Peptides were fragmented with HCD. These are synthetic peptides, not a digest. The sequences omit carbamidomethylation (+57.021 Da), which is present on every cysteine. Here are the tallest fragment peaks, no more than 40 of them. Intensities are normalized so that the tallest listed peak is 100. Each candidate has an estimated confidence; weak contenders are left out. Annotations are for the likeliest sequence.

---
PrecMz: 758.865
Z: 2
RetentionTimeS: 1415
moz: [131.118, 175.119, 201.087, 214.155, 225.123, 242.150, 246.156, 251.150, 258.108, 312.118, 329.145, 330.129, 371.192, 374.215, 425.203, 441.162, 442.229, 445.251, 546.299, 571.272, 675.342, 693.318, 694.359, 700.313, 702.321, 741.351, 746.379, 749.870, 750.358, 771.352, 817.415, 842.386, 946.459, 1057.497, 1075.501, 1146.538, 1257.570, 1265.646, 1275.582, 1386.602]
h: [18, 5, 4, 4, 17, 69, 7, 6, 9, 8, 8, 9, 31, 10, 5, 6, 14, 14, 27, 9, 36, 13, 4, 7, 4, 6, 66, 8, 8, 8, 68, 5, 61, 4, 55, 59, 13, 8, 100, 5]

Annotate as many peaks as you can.
175.119  y1 +R
246.156  y2 +A
374.215  y3 +Q
445.251  y4 +A
546.299  y5 +T
675.342  y6 +E
746.379  y7 +A
817.415  y8 +A
946.459  y9 +E
1075.501  y10 +E
1146.538  y11 +A
1275.582  y12 +E
702.321  y13++ +Q
242.150  b2 +LQ
371.192  b3 +E
442.229  b4 +A
571.272  b5 +E
700.313  b6 +E
771.352  b7 +A
842.386  b8 +A
1057.497  y10-H2O
1257.570  y12-H2O
1386.602  y13-NH3
693.318  y13-H2O++
225.123  b2-NH3
425.203  b4-NH3
214.155  a2
750.358  precursor-NH3++
201.087  int(EA)
258.108  int(QE)
312.118  int(EAE-H2O)
329.145  int(QEA)
330.129  int(EAE)

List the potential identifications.
LQEAEEAAETAQAR, very high, 99%

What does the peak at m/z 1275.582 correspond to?
The peak at m/z 1275.582 is the ion y12, which here means the last 12 residues (EAEEAAETAQAR), charge 1+.

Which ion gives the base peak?
m/z 1275.582 is labelled y12, which refers to the last 12 residues (EAEEAAETAQAR), charge 1+.

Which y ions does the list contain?
y1, y2, y3, y4, y5, y6, y7, y8, y9, y10, y11, y12 and y13.

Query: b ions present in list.
b2, b3, b4, b5, b6, b7 and b8.